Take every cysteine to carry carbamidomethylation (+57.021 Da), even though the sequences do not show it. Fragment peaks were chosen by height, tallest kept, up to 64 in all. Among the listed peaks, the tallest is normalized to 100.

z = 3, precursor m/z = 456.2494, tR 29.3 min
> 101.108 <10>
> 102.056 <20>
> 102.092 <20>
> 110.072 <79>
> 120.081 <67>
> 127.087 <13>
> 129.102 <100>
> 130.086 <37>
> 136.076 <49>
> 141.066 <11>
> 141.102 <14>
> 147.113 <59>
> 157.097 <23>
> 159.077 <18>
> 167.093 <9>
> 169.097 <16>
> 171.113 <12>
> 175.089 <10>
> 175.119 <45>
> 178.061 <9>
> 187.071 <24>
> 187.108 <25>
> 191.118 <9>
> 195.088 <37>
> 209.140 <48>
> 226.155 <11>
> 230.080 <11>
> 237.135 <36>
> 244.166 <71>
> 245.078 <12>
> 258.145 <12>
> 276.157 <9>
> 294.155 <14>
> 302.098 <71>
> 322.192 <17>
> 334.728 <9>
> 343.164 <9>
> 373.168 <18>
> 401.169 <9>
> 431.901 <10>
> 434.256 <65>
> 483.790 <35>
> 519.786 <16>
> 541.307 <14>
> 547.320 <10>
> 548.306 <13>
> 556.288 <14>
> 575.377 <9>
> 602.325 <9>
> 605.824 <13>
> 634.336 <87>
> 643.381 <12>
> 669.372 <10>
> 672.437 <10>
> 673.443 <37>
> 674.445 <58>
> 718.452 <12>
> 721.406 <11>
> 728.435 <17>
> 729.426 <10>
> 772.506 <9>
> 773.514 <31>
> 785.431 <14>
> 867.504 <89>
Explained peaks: 101.108 = imm(K), 102.056 = imm(E), 129.102 = a2, 130.086 = y1-NH3, 147.113 = y1, 157.097 = b2, 258.145 = a3, 276.157 = y2, 302.098 = internal GED, 401.169 = b4, 434.256 = y8(2+), 483.790 = y9(2+), 541.307 = y10(2+), 605.824 = y11(2+), 634.336 = y12(2+), 867.504 = y8
Proposed sequence: VGEDVPARPVAEK
Probability correct: 0.99
Elemental formula: C59H99N17O20; Precursor mass error: +0.8 ppm; Source protein: F5/8 type C domain-containing protein (Esi_0155_0057, D8LG23); Position in protein: 335-347; Residues the ladder does not order: P6-A11
Further peaks fit a co-eluting peptide: GHVYVLPK, 2+, precursor 456.77. Ions: 195.088 = b2, 244.166 = y2, 294.155 = b3, 556.288 = b5, 669.372 = b6, 718.452 = y6

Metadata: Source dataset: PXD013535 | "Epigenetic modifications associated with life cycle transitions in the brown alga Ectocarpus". Sample: Ectocarpus siliculosus. Enzymatic digestion was performed using trypsin. The spectra come from Q Exactive HF-X, and fragmentation was by HCD.